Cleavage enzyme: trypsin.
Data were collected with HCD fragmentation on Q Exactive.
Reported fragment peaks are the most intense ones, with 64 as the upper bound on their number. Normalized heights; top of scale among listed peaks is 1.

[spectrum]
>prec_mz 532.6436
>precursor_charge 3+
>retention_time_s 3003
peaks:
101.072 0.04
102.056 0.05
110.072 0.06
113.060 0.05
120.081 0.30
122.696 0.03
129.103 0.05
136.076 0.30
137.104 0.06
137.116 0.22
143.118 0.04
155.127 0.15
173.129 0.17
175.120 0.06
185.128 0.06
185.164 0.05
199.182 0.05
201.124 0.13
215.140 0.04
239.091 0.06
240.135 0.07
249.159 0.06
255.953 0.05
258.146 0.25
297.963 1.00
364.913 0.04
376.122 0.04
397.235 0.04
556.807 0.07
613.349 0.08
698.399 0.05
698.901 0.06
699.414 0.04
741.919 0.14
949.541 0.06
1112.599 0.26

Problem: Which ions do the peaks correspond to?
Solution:
mz,ion
155.127,y1
949.541,y8
1112.599,y9
556.807,y9++
613.349,y10++
698.399,y12++
741.919,y13++
201.124,b2
258.146,b3
137.116,y1-H2O
240.135,b3-H2O
173.129,a2
102.056,imm(E)
136.076,imm(Y)
698.901,y12++ isotope

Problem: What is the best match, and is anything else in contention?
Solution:
* ISGLIYEETR[Label:13C(6)15N(4)]GVLK[Label:13C(6)15N(2)] - 99%